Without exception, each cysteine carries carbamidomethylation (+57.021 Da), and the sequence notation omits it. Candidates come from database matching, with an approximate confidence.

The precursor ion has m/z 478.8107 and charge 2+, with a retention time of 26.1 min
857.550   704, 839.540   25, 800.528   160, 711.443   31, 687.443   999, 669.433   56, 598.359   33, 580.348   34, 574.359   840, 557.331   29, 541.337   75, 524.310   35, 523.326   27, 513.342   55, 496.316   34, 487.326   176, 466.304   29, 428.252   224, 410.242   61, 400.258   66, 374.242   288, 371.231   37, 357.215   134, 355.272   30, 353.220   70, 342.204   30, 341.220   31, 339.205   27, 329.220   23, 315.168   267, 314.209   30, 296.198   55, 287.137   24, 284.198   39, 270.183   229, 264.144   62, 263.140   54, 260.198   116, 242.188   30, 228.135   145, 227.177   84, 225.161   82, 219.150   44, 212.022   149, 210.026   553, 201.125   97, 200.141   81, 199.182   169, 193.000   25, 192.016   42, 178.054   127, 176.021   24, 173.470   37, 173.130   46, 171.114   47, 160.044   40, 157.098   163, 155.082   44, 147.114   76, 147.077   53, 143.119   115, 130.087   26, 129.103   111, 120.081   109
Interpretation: VGILSINIK 99%
Formula: C44H81N11O12
Monoisotopic mass: 955.6066 Da
Mass error: +0.2 ppm
Matched intensity: 73%
Backbone bonds with an ion: 8 of 8
Marked peaks:
  687.443 y(6)
  574.359 y(5)
  857.550 y(8)
  374.242 y(3)
  315.168 int SIN
  270.183 b(3)
  428.252 int LSIN
  487.326 y(4)
  199.182 int IL-CO
  157.098 b(2)
  800.528 y(7)
  228.135 int IN
  357.215 y(3)-NH3
  260.198 y(2)
  143.119 int GI-CO
  129.103 a(2)
  201.125 int LS
  227.177 int IL
  200.141 int IN-CO
  147.114 y(1)
  669.433 y(6)-H2O
  296.198 int ILS-H2O
  171.114 int GI
  173.130 int LS-CO
  284.198 int GIL
  371.231 int GILS
  341.220 int INI
  314.209 int ILS
  242.188 a(3)
  557.331 y(5)-NH3
  130.087 y(1)-NH3
  839.540 y(8)-H2O

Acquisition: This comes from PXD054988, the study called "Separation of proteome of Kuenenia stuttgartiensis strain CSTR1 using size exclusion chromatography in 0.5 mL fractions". The sample was obtained from Candidatus Kuenenia stuttgartensis. Sample conditions: run type: fraction series; strain: CSTR1; material: cell extract; extract: size exclusion fraction F17 (0.5 mL); fraction: F17. Protein cleavage by trypsin. Acquisition: HCD on Orbitrap Fusion.